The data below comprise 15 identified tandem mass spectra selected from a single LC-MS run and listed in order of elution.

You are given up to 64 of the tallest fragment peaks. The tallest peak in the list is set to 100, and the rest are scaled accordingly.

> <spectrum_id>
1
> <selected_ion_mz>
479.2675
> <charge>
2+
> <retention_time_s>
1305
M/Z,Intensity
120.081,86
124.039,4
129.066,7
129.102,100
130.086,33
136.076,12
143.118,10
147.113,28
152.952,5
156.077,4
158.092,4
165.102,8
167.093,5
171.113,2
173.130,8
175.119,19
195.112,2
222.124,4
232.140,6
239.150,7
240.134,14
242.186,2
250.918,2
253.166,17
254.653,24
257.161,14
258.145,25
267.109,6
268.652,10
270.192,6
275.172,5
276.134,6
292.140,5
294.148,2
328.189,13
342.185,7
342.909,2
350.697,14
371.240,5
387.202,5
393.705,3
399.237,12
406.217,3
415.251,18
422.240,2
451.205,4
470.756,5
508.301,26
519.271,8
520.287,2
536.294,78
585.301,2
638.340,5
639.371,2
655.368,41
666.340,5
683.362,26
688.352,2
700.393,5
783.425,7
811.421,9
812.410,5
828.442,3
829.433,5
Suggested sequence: IREHFQK
Reliability: very high
Chemical formula: C43H68N14O11; Error: +1.3 ppm; Protein's organism: Treponema denticola; Measured neutral mass: 956.520 Da
Peak identities: 120.081 [imm(F)], 129.102 [y1-H2O], 130.086 [y1-NH3], 147.113 [y1], 253.166 [b2-NH3], 257.161 [y2-H2O], 258.145 [y2-NH3], 267.109 [internal EH], 268.652 [b4++], 270.192 [b2], 275.172 [y2], 276.134 [internal FQ], 342.185 [b5++], 371.240 [a3], 399.237 [b3], 406.217 [b6++], 422.240 [y3], 470.756 [prec-NH3++], 508.301 [a4], 519.271 [b4-NH3], 536.294 [b4], 655.368 [a5], 666.340 [b5-NH3], 683.362 [b5], 688.352 [y5], 783.425 [a6], 811.421 [b6]

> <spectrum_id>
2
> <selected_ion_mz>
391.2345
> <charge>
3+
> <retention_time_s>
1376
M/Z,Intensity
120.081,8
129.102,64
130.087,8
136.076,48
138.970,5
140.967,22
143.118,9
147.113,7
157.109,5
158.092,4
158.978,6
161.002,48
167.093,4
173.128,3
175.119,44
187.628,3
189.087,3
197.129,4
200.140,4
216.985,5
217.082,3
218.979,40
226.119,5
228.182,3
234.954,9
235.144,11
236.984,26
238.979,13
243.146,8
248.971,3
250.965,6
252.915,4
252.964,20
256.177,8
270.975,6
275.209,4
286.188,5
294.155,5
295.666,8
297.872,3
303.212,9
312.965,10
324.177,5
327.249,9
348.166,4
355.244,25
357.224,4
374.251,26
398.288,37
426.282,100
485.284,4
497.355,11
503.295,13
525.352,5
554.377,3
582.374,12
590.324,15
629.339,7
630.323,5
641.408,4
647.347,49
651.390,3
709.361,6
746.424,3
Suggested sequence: RVVAVGSEAKR
Reliability: very high
Chemical formula: C49H90N18O15; Error: -1.4 ppm; Protein's organism: Treponema denticola; Measured neutral mass: 1170.682 Da
Peak identities: 120.081 [b2-NH3++], 157.109 [y1-H2O], 158.092 [y1-NH3], 175.119 [y1], 187.628 [y3++], 189.087 [internal SE-CO], 200.140 [internal AK], 217.082 [internal SE], 228.182 [a2], 243.146 [y4-H2O++], 256.177 [b2], 286.188 [y2-NH3], 295.666 [y5++], 303.212 [y2], 324.177 [y6++], 327.249 [a3], 355.244 [b3], 357.224 [y3-NH3], 374.251 [y3], 398.288 [a4], 426.282 [b4], 485.284 [y4-H2O], 497.355 [a5], 503.295 [y4], 525.352 [b5], 554.377 [a6], 582.374 [b6], 590.324 [y5], 629.339 [y6-H2O], 630.323 [y6-NH3], 647.347 [y6], 651.390 [b7-H2O]

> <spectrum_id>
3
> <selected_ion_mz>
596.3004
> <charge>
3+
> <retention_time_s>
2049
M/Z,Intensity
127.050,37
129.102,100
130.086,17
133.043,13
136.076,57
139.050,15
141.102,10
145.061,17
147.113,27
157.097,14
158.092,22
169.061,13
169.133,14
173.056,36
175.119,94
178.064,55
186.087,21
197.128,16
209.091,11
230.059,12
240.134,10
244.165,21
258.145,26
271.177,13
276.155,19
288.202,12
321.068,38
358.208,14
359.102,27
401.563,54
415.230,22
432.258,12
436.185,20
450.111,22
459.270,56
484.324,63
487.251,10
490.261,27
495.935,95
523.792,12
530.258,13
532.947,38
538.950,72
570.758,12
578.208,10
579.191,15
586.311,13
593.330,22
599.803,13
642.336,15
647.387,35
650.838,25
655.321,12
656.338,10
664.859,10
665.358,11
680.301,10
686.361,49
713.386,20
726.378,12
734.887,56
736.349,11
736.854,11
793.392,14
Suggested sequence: GDEPADRENRYPVLR
Reliability: very high
Chemical formula: C75H119N25O26; Error: +2.0 ppm; Protein's organism: Treponema denticola; Measured neutral mass: 1785.879 Da
Peak identities: 136.076 [imm(Y)], 145.061 [a2], 158.092 [y1-NH3], 173.056 [b2], 175.119 [y1], 271.177 [y2-NH3], 288.202 [y2], 459.270 [y7++], 484.324 [y4], 495.935 [y12+++], 523.792 [y8++], 538.950 [y13+++], 570.758 [b10++], 593.330 [y9-NH3++], 647.387 [y5], 650.838 [y10-NH3++], 686.361 [y11-NH3++], 734.887 [y12-NH3++]

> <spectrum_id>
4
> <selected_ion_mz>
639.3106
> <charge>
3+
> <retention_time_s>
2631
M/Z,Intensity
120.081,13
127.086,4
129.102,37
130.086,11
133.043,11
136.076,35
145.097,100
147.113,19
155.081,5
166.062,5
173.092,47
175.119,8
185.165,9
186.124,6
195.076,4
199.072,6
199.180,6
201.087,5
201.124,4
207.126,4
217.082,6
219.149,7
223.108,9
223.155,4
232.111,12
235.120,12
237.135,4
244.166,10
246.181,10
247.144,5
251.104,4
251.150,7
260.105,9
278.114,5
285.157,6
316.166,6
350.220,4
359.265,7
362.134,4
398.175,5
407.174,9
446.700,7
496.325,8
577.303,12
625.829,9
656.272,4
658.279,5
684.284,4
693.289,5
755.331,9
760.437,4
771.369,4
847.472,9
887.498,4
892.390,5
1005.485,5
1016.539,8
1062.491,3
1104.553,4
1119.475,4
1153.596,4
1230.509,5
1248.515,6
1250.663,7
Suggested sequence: TAESYNPHEEYVHLVK
Reliability: very high
Chemical formula: C86H126N22O28; Error: -0.6 ppm; Protein's organism: Treponema denticola; Measured neutral mass: 1914.910 Da
Peak identities: 129.102 [y1-H2O], 130.086 [y1-NH3], 136.076 [imm(Y)], 145.097 [a2], 147.113 [y1], 155.081 [b2-H2O], 173.092 [b2], 199.072 [internal ES-H2O], 201.087 [internal AE], 207.126 [internal PH-CO], 217.082 [internal ES], 223.108 [internal SY-CO], 223.155 [internal HL-CO], 235.120 [internal PH], 237.135 [internal VH], 246.181 [y2], 251.104 [internal SY], 251.150 [internal HL], 278.114 [internal YN], 350.220 [internal VHL], 359.265 [y3], 496.325 [y4], 577.303 [y9++], 625.829 [y10++], 755.331 [internal PHEEYV], 887.498 [y7], 1016.539 [y8], 1153.596 [y9], 1250.663 [y10]

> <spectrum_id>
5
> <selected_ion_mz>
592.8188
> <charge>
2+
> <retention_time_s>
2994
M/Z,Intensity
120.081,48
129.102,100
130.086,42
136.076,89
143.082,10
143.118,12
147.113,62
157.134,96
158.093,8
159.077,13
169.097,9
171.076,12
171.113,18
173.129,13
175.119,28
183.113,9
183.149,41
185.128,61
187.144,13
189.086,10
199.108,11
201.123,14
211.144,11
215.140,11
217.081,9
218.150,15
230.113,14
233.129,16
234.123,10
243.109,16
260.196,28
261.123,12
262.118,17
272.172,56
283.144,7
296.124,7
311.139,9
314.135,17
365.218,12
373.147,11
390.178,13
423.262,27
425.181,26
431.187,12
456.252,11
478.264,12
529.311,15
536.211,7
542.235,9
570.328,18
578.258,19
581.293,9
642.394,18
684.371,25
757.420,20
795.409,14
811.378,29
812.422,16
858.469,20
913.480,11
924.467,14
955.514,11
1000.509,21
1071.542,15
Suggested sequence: IASTQNFYLK
Reliability: very high
Chemical formula: C55H85N13O16; Error: -0.6 ppm; Protein's organism: Treponema denticola; Measured neutral mass: 1183.623 Da
Peak identities: 120.081 [imm(F)], 129.102 [y1-H2O], 130.086 [y1-NH3], 136.076 [imm(Y)], 147.113 [y1], 157.134 [a2], 159.077 [internal AS], 171.076 [internal ST-H2O], 185.128 [b2], 189.086 [internal ST], 230.113 [internal TQ], 234.123 [internal NF-CO], 243.109 [internal QN], 260.196 [y2], 262.118 [internal NF], 283.144 [internal FY-CO], 311.139 [internal FY], 390.178 [internal QNF], 423.262 [y3], 425.181 [internal NFY], 431.187 [internal STQN], 570.328 [y4], 684.371 [y5], 795.409 [y6-NH3], 812.422 [y6], 913.480 [y7], 1000.509 [y8], 1071.542 [y9]
Probable second peptide in the scan: YPITESEFAK/2 at m/z 592.80, with 218.150 [y2], 261.123 [b2], 365.218 [y3], 581.293 [y5], 811.378 [y7], 924.467 [y8]

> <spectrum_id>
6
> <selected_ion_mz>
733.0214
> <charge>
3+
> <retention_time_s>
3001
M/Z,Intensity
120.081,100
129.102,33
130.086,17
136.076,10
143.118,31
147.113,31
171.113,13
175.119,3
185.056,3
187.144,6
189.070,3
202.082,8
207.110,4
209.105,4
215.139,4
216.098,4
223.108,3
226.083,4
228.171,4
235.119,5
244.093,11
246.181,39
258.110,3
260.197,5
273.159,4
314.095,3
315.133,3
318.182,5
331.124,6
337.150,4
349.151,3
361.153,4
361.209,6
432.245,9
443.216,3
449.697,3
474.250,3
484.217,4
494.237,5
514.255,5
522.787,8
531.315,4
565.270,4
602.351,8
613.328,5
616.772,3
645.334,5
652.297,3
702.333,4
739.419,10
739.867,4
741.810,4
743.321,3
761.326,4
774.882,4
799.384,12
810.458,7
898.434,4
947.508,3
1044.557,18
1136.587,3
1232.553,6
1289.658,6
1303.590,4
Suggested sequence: KDETGETHYSYGNLNEVIK
Reliability: high
Chemical formula: C95H145N25O35; Error: +4.0 ppm; Measured neutral mass: 2196.042 Da
Peak identities: 129.102 [y1-H2O], 130.086 [y1-NH3], 136.076 [imm(Y)], 147.113 [y1], 260.197 [y2], 449.697 [b8++], 602.351 [y5], 741.810 [b13++], 743.321 [b7-H2O], 761.326 [b7], 1136.587 [y10]
Probable second peptide in the scan: GLFSNEAGMGSTPHAHAVADVK/3 at m/z 732.69, with 171.113 [b2], 246.181 [y2], 318.182 [b3], 361.209 [y3], 432.245 [y4], 531.315 [y5], 947.508 [y9], 1044.557 [y10], 1289.658 [y13]

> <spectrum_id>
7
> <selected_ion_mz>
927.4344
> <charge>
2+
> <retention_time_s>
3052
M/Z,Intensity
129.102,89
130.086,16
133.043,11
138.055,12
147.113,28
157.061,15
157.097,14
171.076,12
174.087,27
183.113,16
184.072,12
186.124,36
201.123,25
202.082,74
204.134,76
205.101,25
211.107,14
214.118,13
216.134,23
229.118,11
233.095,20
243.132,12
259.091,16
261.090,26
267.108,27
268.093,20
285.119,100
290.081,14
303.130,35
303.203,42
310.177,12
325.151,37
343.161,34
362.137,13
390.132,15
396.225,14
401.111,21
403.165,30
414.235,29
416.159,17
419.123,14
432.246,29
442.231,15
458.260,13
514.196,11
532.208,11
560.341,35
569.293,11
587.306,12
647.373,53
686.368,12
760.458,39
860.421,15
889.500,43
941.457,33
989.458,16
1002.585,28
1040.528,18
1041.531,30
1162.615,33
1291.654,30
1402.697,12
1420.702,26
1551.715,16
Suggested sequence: NSTMEEC[Carbamidomethyl]IELSKEVGK
Reliability: very high
Chemical formula: C75H128N20O30S2; Error: -0.2 ppm; Protein's organism: Treponema denticola; Measured neutral mass: 1852.854 Da
Peak identities: 129.102 [y1-H2O], 130.086 [y1-NH3], 133.043 [imm(C(cam))], 147.113 [y1], 157.097 [internal VG], 174.087 [a2], 183.113 [internal LS-H2O], 184.072 [b2-H2O], 186.124 [y2-H2O], 201.123 [internal LS], 202.082 [b2], 204.134 [y2], 205.101 [internal TM-CO], 211.107 [internal EV-H2O], 216.134 [internal SK], 229.118 [internal EV], 233.095 [internal TM], 243.132 [internal IE], 259.091 [internal EE], 261.090 [internal ME], 285.119 [b3-H2O], 290.081 [internal EC[Carbamidomethyl]], 303.130 [b3], 303.203 [y3], 362.137 [internal TME], 390.132 [internal MEE], 401.111 [internal EEC[Carbamidomethyl]-H2O], 403.165 [internal EC[Carbamidomethyl]I], 414.235 [y4-H2O], 416.159 [b4-H2O], 419.123 [internal EEC[Carbamidomethyl]], 432.246 [y4], 458.260 [internal ELSK], 532.208 [internal EEC[Carbamidomethyl]I], 560.341 [y5], 647.373 [y6], 760.458 [y7], 889.500 [y8], 1002.585 [y9], 1162.615 [y10], 1291.654 [y11], 1402.697 [y12-H2O], 1420.702 [y12]

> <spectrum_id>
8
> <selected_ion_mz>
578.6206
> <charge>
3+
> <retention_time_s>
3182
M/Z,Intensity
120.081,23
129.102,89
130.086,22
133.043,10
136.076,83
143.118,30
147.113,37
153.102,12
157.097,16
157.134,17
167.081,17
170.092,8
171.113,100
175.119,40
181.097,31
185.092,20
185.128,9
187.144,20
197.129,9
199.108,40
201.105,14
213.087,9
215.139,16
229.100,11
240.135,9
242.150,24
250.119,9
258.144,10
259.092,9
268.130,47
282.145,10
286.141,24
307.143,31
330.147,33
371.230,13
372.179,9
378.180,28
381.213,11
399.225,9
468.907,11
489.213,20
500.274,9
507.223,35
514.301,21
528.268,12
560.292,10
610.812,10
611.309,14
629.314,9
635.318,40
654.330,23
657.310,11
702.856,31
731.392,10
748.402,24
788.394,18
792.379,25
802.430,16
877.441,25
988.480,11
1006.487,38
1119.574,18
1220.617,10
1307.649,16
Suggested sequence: MPTPSTIEEIKEAC[Carbamidomethyl]K
Reliability: very high
Chemical formula: C73H124N18O26S2; Error: +1.4 ppm; Protein's organism: Treponema denticola; Measured neutral mass: 1732.840 Da
Peak identities: 129.102 [y1-H2O], 130.086 [y1-NH3], 133.043 [imm(C(cam))], 147.113 [y1], 201.105 [a2], 229.100 [b2], 268.130 [internal TPS-H2O], 286.141 [internal TPS], 307.143 [y2], 330.147 [b3], 371.230 [internal EIK], 372.179 [internal IEE], 378.180 [y3], 399.225 [internal PSTI], 468.907 [y12+++], 489.213 [y4-H2O], 500.274 [internal EEIK], 507.223 [y4], 528.268 [internal PSTIE], 560.292 [y9++], 610.812 [y10++], 611.309 [y10++ iso1], 635.318 [y5], 654.330 [y11++], 657.310 [internal PSTIEE], 702.856 [y12++], 748.402 [y6], 877.441 [y7], 988.480 [y8-H2O], 1006.487 [y8], 1119.574 [y9], 1220.617 [y10], 1307.649 [y11]

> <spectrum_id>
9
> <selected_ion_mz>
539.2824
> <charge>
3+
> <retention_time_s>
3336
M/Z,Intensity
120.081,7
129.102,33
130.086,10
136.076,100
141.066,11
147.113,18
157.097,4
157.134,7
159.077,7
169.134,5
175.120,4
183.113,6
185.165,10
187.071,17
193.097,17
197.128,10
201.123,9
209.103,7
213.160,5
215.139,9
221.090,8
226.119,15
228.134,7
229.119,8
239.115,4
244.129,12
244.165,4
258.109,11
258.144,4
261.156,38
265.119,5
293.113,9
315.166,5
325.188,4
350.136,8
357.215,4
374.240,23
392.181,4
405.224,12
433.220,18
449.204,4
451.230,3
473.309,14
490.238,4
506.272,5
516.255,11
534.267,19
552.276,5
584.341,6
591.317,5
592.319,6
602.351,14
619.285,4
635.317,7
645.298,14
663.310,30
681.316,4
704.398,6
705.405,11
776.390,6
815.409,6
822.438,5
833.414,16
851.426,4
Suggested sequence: ELAHTELGYEVLNK
Reliability: very high
Chemical formula: C72H114N18O24; Error: +0.0 ppm; Protein's organism: Treponema denticola; Measured neutral mass: 1614.825 Da
Peak identities: 129.102 [y1-H2O], 130.086 [y1-NH3], 136.076 [imm(Y)], 147.113 [y1], 185.165 [internal VL-CO], 193.097 [internal GY-CO], 201.123 [internal EV-CO], 209.103 [internal AH], 213.160 [internal VL], 215.139 [a2], 221.090 [internal GY], 226.119 [b4++], 228.134 [internal LN], 229.119 [internal EV], 239.115 [internal HT], 244.129 [y2-NH3], 261.156 [y2], 265.119 [internal YE-CO], 293.113 [internal YE], 350.136 [internal GYE], 357.215 [y3-NH3], 374.240 [y3], 392.181 [internal YEV], 433.220 [b4-H2O], 449.204 [internal GYEV], 451.230 [b4], 473.309 [y4], 534.267 [b5-H2O], 552.276 [b5], 584.341 [y5-H2O], 602.351 [y5], 663.310 [b6-H2O], 681.316 [b6], 776.390 [b7-H2O], 822.438 [y7], 833.414 [b8-H2O], 851.426 [b8]

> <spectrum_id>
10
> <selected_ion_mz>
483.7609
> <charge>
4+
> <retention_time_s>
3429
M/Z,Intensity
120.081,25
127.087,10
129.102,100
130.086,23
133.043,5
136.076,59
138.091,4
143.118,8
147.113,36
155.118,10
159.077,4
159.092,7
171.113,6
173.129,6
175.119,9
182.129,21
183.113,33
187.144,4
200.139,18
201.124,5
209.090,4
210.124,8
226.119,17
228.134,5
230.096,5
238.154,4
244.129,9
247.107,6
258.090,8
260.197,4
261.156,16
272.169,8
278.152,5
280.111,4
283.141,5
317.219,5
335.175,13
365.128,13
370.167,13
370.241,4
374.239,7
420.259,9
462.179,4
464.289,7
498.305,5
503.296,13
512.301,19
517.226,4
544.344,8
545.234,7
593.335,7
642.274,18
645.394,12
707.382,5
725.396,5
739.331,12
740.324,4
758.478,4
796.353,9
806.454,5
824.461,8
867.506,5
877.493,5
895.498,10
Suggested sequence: KAVAALREPSLGPC[Carbamidomethyl]FGMK
Reliability: very high
Chemical formula: C85H142N24O23S2; Error: +1.2 ppm; Protein's organism: Treponema denticola; Measured neutral mass: 1931.014 Da
Peak identities: 120.081 [imm(F)], 129.102 [y1-H2O], 130.086 [y1-NH3], 133.043 [imm(C(cam))], 147.113 [y1], 182.129 [b2-H2O], 183.113 [b2-NH3], 200.139 [b2], 278.152 [y2], 335.175 [y3], 365.128 [internal C[Carbamidomethyl]FG], 370.167 [y6++], 370.241 [b4], 420.259 [b8++], 462.179 [internal GPC[Carbamidomethyl]F], 503.296 [b10-H2O++], 512.301 [b10++], 642.274 [y5], 739.331 [y6], 796.353 [y7]

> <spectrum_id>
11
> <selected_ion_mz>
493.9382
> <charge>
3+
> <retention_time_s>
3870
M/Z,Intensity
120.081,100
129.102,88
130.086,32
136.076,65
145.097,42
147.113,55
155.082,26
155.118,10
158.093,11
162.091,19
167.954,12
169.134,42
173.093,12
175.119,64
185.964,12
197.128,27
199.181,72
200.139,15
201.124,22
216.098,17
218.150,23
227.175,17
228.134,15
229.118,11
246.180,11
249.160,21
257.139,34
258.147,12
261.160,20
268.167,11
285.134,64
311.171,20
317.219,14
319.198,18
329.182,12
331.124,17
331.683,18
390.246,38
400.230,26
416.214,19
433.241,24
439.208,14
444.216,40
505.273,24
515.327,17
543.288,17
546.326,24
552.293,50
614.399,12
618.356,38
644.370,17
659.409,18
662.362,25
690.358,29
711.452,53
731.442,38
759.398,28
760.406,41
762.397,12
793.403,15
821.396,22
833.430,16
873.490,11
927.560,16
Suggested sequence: TADRVFMLINTAK
Reliability: very high
Chemical formula: C65H110N18O19S; Error: +0.8 ppm; Protein's organism: Treponema denticola; Measured neutral mass: 1478.793 Da
Peak identities: 120.081 [imm(F)], 129.102 [y1-H2O], 130.086 [y1-NH3], 145.097 [a2], 147.113 [y1], 155.082 [b2-H2O], 173.093 [b2], 200.139 [y2-H2O], 201.124 [y2-NH3], 218.150 [y2], 311.171 [internal INT-H2O], 319.198 [y3], 329.182 [internal INT], 416.214 [y4-NH3], 433.241 [y4], 444.216 [b4], 543.288 [b5], 546.326 [y5], 659.409 [y6], 662.362 [a6], 690.358 [b6], 793.403 [a7], 821.396 [b7]

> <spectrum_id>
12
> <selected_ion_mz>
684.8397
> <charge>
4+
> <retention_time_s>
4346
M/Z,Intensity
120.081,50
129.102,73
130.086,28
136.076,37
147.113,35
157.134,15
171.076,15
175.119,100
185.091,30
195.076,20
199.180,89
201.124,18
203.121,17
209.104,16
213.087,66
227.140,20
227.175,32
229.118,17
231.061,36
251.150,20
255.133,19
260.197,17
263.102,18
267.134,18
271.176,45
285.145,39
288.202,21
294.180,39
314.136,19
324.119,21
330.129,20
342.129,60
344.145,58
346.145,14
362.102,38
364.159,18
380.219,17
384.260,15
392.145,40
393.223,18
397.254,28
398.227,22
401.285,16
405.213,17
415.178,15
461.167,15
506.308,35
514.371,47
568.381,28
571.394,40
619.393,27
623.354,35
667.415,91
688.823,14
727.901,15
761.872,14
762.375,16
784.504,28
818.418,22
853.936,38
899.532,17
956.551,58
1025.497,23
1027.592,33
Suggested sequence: ILDDMVDDLALENSEFRHPEHLK
Reliability: high
Chemical formula: C119H186N32O40S; Error: +2.6 ppm; Protein's organism: Treponema denticola; Measured neutral mass: 2735.330 Da
Peak identities: 120.081 [imm(F)], 129.102 [y1-H2O], 130.086 [y1-NH3], 147.113 [y1], 199.180 [a2], 227.175 [b2], 260.197 [y2], 330.129 [internal VDD], 344.145 [internal LDD], 346.145 [internal DMV], 362.102 [internal DDM], 364.159 [internal HPE], 397.254 [y3], 461.167 [internal DDMV], 623.354 [y5], 761.872 [y12++], 762.375 [y12++ iso1], 818.418 [y13++], 853.936 [y14++], 1025.497 [y17++]

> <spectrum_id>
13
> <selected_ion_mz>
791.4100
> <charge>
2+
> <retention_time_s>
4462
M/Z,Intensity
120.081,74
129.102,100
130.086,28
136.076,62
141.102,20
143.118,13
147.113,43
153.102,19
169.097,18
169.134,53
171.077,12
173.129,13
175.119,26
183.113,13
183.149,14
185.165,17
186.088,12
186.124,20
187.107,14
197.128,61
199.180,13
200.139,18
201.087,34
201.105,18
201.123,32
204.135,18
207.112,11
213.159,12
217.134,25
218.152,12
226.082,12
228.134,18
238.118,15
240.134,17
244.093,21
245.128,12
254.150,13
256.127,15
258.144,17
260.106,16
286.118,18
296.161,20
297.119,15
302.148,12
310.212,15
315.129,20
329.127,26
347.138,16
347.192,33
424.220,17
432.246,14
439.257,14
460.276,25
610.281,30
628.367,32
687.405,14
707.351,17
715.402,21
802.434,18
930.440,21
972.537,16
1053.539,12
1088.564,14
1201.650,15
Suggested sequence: [Gln->pyro-Glu]-QIAENAGLDGAVIAEK
Reliability: high
Chemical formula: C68H112N18O25; Error: +0.5 ppm; Protein's organism: Treponema denticola; Measured neutral mass: 1580.805 Da
Peak identities: 129.102 [y1-H2O], 130.086 [y1-NH3], 147.113 [y1], 197.128 [a2], 207.112 [b2-H2O], 228.134 [internal GAV], 244.093 [internal DGA], 258.144 [y2-H2O], 296.161 [b3], 297.119 [internal AEN-H2O], 315.129 [internal AEN], 347.192 [y3], 460.276 [y4], 610.281 [b6], 687.405 [y7], 802.434 [y8], 972.537 [y10]
Probable second peptide in the scan: GKPVIEMLSPVLDGK/2 at m/z 791.95, with 186.124 [b2], 204.135 [y2], 432.246 [y4], 628.367 [y6], 715.402 [y7], 1088.564 [y10], 1201.650 [y11]

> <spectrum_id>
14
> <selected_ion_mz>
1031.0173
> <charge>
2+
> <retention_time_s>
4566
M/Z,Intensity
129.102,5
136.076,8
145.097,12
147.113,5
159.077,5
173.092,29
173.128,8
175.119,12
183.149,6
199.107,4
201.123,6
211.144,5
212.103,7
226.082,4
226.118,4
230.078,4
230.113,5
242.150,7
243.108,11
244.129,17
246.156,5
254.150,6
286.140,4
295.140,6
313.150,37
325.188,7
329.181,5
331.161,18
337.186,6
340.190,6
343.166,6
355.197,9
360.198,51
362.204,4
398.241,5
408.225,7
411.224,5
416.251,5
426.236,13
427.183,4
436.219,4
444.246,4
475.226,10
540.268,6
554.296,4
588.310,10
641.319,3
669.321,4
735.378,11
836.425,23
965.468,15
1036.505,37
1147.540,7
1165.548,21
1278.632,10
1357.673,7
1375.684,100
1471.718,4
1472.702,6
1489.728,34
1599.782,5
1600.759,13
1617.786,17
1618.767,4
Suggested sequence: TAASIQNPLEAETFLDNAR
Reliability: very high
Chemical formula: C88H141N25O32; Error: +1.3 ppm; Protein's organism: Treponema denticola; Measured neutral mass: 2060.020 Da
Peak identities: 145.097 [a2], 159.077 [internal AS], 173.092 [b2], 173.128 [internal SI-CO], 175.119 [y1], 183.149 [internal PL-CO], 201.123 [internal SI], 211.144 [internal PL], 212.103 [internal NP], 226.118 [b3-H2O], 230.078 [internal DN], 230.113 [internal AAS], 242.150 [internal IQ], 243.108 [internal QN], 244.129 [b3], 246.156 [y2], 313.150 [b4-H2O], 325.188 [internal NPL], 329.181 [internal SIQ], 331.161 [b4], 360.198 [y3], 362.204 [internal TFL], 411.224 [internal PLEA], 416.251 [a5], 426.236 [b5-H2O], 444.246 [b5], 475.226 [y4], 540.268 [internal PLEAE], 554.296 [b6-H2O], 588.310 [y5], 669.321 [b7-NH3], 735.378 [y6], 836.425 [y7], 965.468 [y8], 1036.505 [y9], 1147.540 [y10-H2O], 1165.548 [y10], 1278.632 [y11], 1357.673 [y12-H2O], 1375.684 [y12], 1471.718 [y13-H2O], 1472.702 [y13-NH3], 1489.728 [y13], 1599.782 [y14-H2O], 1600.759 [y14-NH3], 1617.786 [y14]

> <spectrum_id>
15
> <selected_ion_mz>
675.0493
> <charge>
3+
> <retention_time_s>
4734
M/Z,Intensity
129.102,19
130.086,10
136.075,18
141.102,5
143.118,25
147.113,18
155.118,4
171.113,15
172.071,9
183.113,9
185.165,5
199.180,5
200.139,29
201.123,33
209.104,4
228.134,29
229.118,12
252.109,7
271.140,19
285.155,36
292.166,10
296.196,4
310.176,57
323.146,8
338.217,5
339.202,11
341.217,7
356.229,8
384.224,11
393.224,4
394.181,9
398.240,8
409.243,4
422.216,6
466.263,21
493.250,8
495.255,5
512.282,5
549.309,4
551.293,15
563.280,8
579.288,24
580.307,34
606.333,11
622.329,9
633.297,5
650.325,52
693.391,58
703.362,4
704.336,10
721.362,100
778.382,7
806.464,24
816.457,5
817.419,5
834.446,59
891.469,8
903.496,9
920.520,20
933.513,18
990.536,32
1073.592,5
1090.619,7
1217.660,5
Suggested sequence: DIVNHAALVGLNILNGVYK
Reliability: very high
Chemical formula: C92H151N25O26; Error: -0.1 ppm; Protein's organism: Treponema denticola; Measured neutral mass: 2022.126 Da
Peak identities: 129.102 [y1-H2O], 130.086 [y1-NH3], 136.075 [imm(Y)], 143.118 [internal GL-CO], 147.113 [y1], 171.113 [internal GL], 172.071 [internal NG], 200.139 [internal LN-CO], 201.123 [a2], 209.104 [internal HA], 228.134 [internal LN], 229.118 [b2], 252.109 [internal NH], 271.140 [internal NGV], 285.155 [internal GLN], 292.166 [y2-H2O], 310.176 [y2], 323.146 [internal NHA], 341.217 [internal LNI], 384.224 [internal VGLN], 393.224 [internal HAAL], 394.181 [internal NHAA], 398.240 [internal GLNI], 409.243 [y3], 422.216 [internal VNHA], 466.263 [y4], 551.293 [a5], 563.280 [y5-NH3], 579.288 [b5], 580.307 [y5], 622.329 [a6], 633.297 [b6-NH3], 650.325 [b6], 693.391 [y6], 704.336 [b7-NH3], 721.362 [b7], 817.419 [b8-NH3], 834.446 [b8], 903.496 [y8-NH3], 920.520 [y8], 933.513 [b9], 990.536 [b10], 1073.592 [y10-NH3], 1090.619 [y10], 1217.660 [b12]

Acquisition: The sample originates from Treponema denticola ATCC 35405. The sample: strain: ATCC 35405. Peptides were produced with trypsin as the protease. The instrument was Q Exactive.